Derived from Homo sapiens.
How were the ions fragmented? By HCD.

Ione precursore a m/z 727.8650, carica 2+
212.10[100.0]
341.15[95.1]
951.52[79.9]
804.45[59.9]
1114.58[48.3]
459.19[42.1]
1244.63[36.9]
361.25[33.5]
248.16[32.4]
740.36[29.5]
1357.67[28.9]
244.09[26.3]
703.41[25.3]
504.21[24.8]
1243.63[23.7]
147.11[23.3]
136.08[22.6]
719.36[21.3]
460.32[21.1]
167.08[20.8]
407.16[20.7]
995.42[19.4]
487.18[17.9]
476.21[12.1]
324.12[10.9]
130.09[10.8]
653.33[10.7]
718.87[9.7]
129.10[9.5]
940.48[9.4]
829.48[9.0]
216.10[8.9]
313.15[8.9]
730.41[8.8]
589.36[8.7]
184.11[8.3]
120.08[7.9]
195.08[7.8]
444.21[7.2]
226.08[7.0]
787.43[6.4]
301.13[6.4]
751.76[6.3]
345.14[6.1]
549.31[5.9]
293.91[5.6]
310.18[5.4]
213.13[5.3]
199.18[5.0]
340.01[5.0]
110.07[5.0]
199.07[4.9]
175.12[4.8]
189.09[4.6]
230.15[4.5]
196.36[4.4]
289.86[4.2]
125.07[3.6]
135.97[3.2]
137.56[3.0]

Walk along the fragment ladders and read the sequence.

The precursor ion (m/z 727.8650, charge 2+) has a neutral mass of 1453.715 Da.

From the C-terminus, the y series, with water plus one proton (19.018) as its origin:
y1 147.11: +128.09 = K
y2 248.16: +101.05 = T
y3 361.25: +113.09 = L/I
y4 460.32: +99.07 = V
y5 589.36: +129.04 = E
y6 703.41: +114.05 = N
y7 804.45: +101.04 = T
y8 951.52: +147.07 = F
y9 1114.58: +163.06 = Y
y10 1243.63: +129.05 = E
y11 1357.67: +114.04 = N
Going from the last y ion to the whole peptide (MH+): 97.05 = P

The b ions, taken from the N-terminus, build up from a proton (1.007):
b2 212.10: +211.09 = tentatively N + P, order unknown
b3 341.15: +129.05 = E
b4 504.21: +163.06 = Y
b(n) 995.42: +491.21 = a gap that this step does not resolve

Matched peptide: PNEYFTNEVLTK. Calculated mass: 1453.709 Da. The steps do not tell L from I, so the letters chosen there are not shown by the ladders.

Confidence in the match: confident, 99%
Assigned peaks: 120.08 (immonium F) | 129.10 (y1-H2O) | 130.09 (y1-NH3) | 136.08 (immonium Y) | 147.11 (y1) | 184.11 (a2) | 195.08 (b2-NH3) | 212.10 (b2) | 216.10 (int TN) | 226.08 (int NE-H2O) | 230.15 (y2-H2O) | 244.09 (int NE) | 248.16 (y2) | 313.15 (a3) | 324.12 (b3-NH3) | 341.15 (b3) | 345.14 (int TNE) | 361.25 (y3) | 407.16 (int NEY) | 444.21 (int TNEV) | 460.32 (y4) | 487.18 (b4-NH3) | 504.21 (b4) | 589.36 (y5) | 703.41 (y6) | 719.36 (parent-NH3²⁺) | 804.45 (y7) | 951.52 (y8) | 995.42 (b8) | 1114.58 (y9) | 1243.63 (y10) | 1357.67 (y11)